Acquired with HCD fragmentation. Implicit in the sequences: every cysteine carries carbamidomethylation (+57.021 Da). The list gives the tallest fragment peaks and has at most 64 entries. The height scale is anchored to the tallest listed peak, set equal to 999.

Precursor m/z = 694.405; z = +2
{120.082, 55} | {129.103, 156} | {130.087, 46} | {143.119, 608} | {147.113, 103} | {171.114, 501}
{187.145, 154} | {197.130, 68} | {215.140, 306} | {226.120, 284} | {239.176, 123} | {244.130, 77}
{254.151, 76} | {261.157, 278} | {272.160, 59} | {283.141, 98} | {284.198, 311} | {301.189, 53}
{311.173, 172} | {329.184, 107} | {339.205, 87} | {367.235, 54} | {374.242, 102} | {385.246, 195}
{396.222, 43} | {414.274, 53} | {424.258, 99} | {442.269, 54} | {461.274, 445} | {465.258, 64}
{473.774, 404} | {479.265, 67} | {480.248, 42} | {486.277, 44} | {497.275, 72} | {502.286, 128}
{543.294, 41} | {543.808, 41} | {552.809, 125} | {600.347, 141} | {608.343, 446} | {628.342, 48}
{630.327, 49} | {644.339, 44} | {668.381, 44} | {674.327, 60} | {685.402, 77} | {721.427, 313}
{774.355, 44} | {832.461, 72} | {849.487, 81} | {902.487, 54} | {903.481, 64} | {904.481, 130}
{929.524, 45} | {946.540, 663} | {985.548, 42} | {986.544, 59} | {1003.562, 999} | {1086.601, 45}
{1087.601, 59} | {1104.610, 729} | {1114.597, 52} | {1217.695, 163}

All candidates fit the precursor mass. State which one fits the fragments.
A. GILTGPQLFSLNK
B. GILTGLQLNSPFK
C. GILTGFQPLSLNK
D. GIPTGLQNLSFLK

A fits best. b and y ions that find a matching peak: 18 for A, 12 for B, 15 for C and 5 for D.

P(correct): 0.99
Interpreted peaks:
1003.562: y9
1104.610: y10
946.540: y8
143.119: a2
171.114: b2
608.343: y5
461.274: y4
473.774: y8++
721.427: y6
284.198: b3
215.140: internal LT
226.120: internal PQ
261.157: y2
385.246: b4
1217.695: y11
129.103: y1-H2O
187.145: internal LT-CO
600.347: y11-H2O++
502.286: y9++
552.809: y10++
147.113: y1
374.242: y3
424.258: b5-H2O
283.141: internal GPQ
339.205: internal PQL
849.487: y7
685.402: prec-H2O++
244.130: y2-NH3
254.151: internal LTG-H2O
832.461: y7-NH3
197.130: internal LT-H2O
465.258: y8-NH3++
272.160: internal LTG
1087.601: y10-H2O 13C
986.544: y9-NH3
120.082: immonium F
367.235: b4-H2O
442.269: b5
414.274: a5
130.087: y1-NH3
1086.601: y10-H2O
985.548: y9-H2O
543.808: y10-H2O++